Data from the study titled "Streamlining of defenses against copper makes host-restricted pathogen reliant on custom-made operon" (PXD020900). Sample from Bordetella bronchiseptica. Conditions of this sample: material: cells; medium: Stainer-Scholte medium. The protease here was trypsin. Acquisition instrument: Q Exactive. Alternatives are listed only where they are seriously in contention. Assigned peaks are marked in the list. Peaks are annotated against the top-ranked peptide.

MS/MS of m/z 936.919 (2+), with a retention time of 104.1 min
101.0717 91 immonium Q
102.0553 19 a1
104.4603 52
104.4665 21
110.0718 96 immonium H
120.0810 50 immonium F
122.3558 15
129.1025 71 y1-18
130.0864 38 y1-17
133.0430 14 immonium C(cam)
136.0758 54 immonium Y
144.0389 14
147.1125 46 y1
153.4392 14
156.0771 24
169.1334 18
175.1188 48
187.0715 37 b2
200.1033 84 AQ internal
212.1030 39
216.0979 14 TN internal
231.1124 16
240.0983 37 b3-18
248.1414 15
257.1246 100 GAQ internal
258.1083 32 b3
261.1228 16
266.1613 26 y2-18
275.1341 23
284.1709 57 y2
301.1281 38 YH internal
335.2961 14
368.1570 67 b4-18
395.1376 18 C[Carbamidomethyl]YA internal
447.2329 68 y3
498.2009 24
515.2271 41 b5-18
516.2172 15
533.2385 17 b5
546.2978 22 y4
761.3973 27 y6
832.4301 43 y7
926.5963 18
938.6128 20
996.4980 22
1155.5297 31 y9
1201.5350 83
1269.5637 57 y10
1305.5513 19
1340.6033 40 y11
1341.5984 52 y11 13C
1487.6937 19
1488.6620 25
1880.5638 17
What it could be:
- EGAQFANC[Carbamidomethyl]YATNVYHK, probability 0.99
Mods: carbamidomethylation on C8 | Calculated monoisotopic mass: 1871.8261 Da | Explained intensity: 70% | Backbone bonds with an ion: 11 of 15 | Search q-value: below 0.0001 | Source protein: SnoaL-like domain protein (L490_3805, A0ABR4RDG4) | Location: 93-108 | Protein's organism: Bordetella bronchiseptica | Order taken from the database: E1-G2, Q4-F5, C8-Y9, T11-N12